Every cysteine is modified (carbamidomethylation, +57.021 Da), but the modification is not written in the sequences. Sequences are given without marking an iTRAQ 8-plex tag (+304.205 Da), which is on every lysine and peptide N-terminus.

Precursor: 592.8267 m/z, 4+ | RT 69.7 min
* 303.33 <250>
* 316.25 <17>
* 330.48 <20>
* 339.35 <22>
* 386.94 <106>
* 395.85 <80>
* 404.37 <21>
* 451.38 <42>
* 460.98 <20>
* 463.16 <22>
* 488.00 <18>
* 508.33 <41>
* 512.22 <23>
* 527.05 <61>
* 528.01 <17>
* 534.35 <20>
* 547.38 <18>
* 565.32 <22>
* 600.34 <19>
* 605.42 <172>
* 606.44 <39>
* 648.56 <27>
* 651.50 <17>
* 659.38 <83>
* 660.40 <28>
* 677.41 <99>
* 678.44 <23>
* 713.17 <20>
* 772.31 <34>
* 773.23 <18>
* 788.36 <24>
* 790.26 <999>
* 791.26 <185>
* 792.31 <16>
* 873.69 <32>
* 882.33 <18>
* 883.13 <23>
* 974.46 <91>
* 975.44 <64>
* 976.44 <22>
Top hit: VGDTIPSVEVFEGEPGK
How sure: 99%
PTMs: only the fixed ones
Intensity explained: 72%
Bond coverage: 9 of 16
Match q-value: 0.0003
Neutral mass: 2367.278 Da
Order not fixed by the main ion series: G2-T4, P6-S7, E9-V10, F11-E14
Peak labels: y3^2+ (303.33), b5^2+ (395.85), b1 (404.37), y1 (451.38), y2 (508.33), y7^2+ (534.35), y3 (605.42), y3 isotope (606.44), y9^2+ (648.56), b4-H2O (659.38), b4-H2O isotope (660.40), b4 (677.41), b4 isotope (678.44), y12^2+ or b5 (790.26), b7 (974.46), b7 isotope (975.44)

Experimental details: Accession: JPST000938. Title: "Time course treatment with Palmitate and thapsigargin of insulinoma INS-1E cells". organism=Rattus rattus. Sample details: material: INS-1E insulinoma cells; strain: INS-1E. Proteins were proteolysed with trypsin. Instrument used: LTQ Orbitrap Velos. Fragmentation used: CID. Low-resolution MS/MS; allow 0.5 m/z on fragment masses.